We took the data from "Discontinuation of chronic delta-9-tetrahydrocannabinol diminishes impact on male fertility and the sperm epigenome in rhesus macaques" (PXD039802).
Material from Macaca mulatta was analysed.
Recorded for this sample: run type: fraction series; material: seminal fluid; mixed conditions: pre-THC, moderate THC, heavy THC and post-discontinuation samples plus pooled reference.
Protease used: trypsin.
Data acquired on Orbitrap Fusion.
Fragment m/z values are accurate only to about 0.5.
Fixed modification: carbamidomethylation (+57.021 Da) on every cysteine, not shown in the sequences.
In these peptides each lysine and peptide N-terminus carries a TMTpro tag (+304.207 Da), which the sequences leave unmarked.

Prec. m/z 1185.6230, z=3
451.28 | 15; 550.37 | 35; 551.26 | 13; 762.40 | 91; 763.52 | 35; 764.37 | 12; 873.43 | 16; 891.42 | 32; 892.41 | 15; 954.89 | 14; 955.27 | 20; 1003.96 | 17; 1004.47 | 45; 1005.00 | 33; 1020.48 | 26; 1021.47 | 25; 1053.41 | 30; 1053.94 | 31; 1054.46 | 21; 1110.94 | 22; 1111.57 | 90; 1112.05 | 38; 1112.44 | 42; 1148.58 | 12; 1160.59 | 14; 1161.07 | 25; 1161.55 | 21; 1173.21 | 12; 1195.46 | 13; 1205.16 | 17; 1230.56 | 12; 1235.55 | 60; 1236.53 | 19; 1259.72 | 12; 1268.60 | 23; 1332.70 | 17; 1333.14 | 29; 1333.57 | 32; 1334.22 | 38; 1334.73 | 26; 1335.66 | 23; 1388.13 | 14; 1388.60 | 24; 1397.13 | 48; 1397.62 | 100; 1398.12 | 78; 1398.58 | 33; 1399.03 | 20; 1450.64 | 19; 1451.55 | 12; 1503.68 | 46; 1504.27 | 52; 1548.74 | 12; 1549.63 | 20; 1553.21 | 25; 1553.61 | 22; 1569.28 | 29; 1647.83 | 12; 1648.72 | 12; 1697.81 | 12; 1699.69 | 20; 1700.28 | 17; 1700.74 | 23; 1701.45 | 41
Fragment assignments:
| m/z | ion |
|---|---|
| 451.28 | y1 |
| 550.37 | y2 |
| 762.40 | y4 |
| 891.42 | y5 |
| 1020.48 | y6 |
| 1148.58 | y7 |
| 1235.55 | y8 |
| 1548.74 | y11 |
| 1647.83 | y12 |
| 1005.00 | y15²⁺ |
| 1053.94 | y16²⁺ |
| 954.89 | b14²⁺ |
| 1003.96 | b15²⁺ |
| 1053.41 | b16²⁺ |
| 1111.57 | b17²⁺ |
| 1161.07 | b18²⁺ |
| 1268.60 | b20²⁺ |
| 1333.14 | b21²⁺ |
| 1397.62 | b22²⁺ |
| 1503.68 | b24²⁺ |
| 1553.21 | b25²⁺ |
| 873.43 | y5-H2O |
| 1388.13 | b22-H2O²⁺ |
| 551.26 | y2 iso1 |
| 763.52 | y4 iso1 |
| 892.41 | y5 iso1 |
| 1236.53 | y8 iso1 |
| 1648.72 | y12 iso1 |
Best match: DTLMISRTPEVTCVVVDVSQEEPDVK
Posterior probability: 99%
Formula: C140[13C]14H258N34[15N]4O52S2 | Theoretical neutral mass: 3553.8505 Da | Mass error: -0.9 ppm | Share of listed intensity explained: 48% | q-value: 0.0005